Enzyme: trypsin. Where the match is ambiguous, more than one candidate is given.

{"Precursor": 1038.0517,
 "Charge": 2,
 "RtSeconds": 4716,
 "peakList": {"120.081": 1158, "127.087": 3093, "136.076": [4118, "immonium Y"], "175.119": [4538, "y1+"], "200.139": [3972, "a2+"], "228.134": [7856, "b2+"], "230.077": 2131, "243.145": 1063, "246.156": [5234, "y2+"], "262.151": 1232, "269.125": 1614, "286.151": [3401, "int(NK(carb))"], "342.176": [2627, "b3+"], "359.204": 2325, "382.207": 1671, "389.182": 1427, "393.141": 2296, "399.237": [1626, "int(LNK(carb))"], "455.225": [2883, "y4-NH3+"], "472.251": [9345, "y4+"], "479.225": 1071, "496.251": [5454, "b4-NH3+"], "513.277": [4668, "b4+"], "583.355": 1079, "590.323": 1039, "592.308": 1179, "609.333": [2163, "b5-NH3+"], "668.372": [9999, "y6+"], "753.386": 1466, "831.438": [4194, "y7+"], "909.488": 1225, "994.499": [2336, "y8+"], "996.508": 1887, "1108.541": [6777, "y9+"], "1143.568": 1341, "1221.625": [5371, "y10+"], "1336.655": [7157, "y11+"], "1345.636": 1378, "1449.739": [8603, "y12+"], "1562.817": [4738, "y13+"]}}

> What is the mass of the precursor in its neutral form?
2074.089 Da = 2 × (m/z − 1.00728).

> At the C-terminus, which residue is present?
Residue: arginine (R).

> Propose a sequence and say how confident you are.
NLNK(carb)IIDINYYPVPEAR
Estimated probability: 0.90
Not ruled out: nothing close

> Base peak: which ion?
m/z 668.372 is y6+: the last 6 residues (PVPEAR), charge 1+.